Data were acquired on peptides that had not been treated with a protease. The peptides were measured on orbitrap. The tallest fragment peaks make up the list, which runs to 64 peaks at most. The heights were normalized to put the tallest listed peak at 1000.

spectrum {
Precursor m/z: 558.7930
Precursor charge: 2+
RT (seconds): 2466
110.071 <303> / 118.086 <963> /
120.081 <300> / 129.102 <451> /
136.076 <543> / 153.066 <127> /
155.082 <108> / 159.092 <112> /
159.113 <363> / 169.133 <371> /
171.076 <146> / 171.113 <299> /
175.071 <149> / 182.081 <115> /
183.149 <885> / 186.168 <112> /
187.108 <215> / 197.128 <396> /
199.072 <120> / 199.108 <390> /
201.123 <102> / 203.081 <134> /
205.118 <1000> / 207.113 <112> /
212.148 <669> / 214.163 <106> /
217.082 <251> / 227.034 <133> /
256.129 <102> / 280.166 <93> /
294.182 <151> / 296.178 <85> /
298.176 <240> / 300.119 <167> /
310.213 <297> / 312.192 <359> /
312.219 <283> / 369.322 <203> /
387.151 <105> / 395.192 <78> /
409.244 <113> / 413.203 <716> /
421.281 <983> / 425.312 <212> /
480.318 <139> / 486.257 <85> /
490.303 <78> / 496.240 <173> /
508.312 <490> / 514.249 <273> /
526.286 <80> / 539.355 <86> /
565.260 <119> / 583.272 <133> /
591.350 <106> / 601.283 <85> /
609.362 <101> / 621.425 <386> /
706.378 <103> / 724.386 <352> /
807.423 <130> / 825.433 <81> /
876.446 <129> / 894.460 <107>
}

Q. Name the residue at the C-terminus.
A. The residue is valine (V).

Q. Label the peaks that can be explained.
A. 118.086 = y1, 171.113 = a2, 187.108 = y2-H2O, 199.108 = b2, 205.118 = y2, 280.166 = int PVT-H2O, 294.182 = b3-H2O, 298.176 = int PVT, 310.213 = int LPV, 312.192 = b3, 409.244 = b4, 413.203 = int PVTD, 480.318 = a5, 490.303 = b5-H2O, 508.312 = b5, 514.249 = int PVTDT, 591.350 = b6-H2O, 601.283 = int PVTDTS, 609.362 = b6, 706.378 = b7-H2O, 724.386 = b7, 807.423 = b8-H2O, 825.433 = b8, 894.460 = b9-H2O

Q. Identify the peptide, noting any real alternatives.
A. TPLPVTDTSSV
Estimated probability: 98%

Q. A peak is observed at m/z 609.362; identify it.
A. The annotation at m/z 609.362 is b6, which stands for the first 6 residues (TPLPVT), charge 1+.

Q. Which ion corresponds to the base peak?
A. What appears at m/z 205.118 is y2, namely the last 2 residues (SV), charge 1+.

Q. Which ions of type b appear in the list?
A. b2, b3, b4, b5, b6, b7 and b8.

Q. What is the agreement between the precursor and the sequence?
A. +0.4 ppm, based on a calculated m/z of 558.7928.